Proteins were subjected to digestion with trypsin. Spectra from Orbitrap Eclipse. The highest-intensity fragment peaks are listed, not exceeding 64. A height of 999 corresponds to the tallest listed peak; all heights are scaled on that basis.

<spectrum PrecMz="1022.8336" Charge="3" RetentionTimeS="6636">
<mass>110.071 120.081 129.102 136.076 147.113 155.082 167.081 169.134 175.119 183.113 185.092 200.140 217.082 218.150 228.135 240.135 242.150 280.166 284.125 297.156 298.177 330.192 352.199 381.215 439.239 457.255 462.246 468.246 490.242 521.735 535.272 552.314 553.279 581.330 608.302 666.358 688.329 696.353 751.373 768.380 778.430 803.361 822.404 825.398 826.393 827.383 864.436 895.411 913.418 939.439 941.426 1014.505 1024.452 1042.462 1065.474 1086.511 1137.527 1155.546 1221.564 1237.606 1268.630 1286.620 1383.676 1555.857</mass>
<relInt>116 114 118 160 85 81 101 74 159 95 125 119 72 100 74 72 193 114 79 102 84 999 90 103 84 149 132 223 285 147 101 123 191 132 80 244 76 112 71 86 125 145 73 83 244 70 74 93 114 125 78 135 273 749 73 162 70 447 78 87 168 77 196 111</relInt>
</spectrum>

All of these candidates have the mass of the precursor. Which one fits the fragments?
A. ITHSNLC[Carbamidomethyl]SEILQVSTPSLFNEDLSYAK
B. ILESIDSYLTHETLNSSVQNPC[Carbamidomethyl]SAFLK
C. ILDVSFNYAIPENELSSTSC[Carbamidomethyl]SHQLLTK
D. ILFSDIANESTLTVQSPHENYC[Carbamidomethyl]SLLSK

A, i.e. ITHSNLC[Carbamidomethyl]SEILQVSTPSLFNEDLSYAK. Matched ions (b and y): 20 for A, 2 for B, 1 for C and 1 for D.

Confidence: fairly confident
Identified fragments: b9 (1042.462) | b10 (1155.546) | b9-H2O (1024.452) | b6 (666.358) | b7 (826.393) | y4 (468.246) | y12 (1383.676) | internal LQ (242.150) | b5 (553.279) | b11 (1268.630) | y9 (1086.511) | Imm-Y (136.076) | b9++ (521.735) | y5 (581.330) | y8 (939.439) | internal PS (185.092) | y2-H2O (200.140) | y1-H2O (129.102) | Imm-H (110.071) | internal PSL-H2O (280.166) | b8 (913.418) | Imm-F (120.081) | y6 (696.353) | y3 (381.215) | internal PS-H2O (167.081) | y2 (218.150) | b8-H2O (895.411) | b3 (352.199) | y1 (147.113) | internal PSL (298.177) | y7 (825.398) | y11 (1286.620) | internal PSLFNE (688.329) | internal NL (228.135) | internal SE (217.082) | b10-H2O (1137.527)